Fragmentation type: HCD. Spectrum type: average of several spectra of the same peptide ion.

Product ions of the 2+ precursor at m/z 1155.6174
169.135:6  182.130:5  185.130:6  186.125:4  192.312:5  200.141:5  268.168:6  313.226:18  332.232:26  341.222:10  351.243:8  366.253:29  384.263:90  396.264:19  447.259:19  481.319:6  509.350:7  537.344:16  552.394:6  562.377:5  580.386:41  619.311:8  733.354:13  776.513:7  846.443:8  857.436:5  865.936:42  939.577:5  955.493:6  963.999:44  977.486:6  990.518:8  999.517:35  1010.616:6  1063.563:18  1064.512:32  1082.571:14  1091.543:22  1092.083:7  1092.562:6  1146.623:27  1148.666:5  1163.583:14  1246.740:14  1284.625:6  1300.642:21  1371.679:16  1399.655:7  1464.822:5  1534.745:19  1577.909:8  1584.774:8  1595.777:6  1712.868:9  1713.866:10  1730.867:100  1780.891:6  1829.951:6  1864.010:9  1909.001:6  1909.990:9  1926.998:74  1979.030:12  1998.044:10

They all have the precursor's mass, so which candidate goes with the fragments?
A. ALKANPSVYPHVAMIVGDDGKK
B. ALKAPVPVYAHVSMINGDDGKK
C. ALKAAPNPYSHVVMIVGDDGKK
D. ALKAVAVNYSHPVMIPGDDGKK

B.

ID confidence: almost certain, 99%
Explained peaks:
mz,ion
332.232,y3
447.259,y4
619.311,y6
733.354,y7
846.443,y8
977.486,y9
1064.512,y10
1163.583,y11
1300.642,y12
1371.679,y13
1534.745,y14
1730.867,y16
865.936,y16++
1829.951,y17
1926.998,y18
963.999,y18++
1998.044,y19
999.517,y19++
1063.563,y20++
185.130,b2
313.226,b3
384.263,b4
481.319,b5
580.386,b6
776.513,b8
939.577,b9
1010.616,b10
1246.740,b12
1464.822,b14
1577.909,b15
1864.010,b18
1979.030,b19
1082.571,b21++
1712.868,y16-H2O
1909.001,y18-H2O
955.493,y18-NH3++
990.518,y19-H2O++
366.253,b4-H2O
562.377,b6-H2O
552.394,a6
1146.623,precursor-H2O++
186.125,internal-GK
200.141,internal-KA
268.168,internal-APV
396.264,internal-KAPV
1713.866,y16-H2O iso1
1909.990,y18-H2O iso1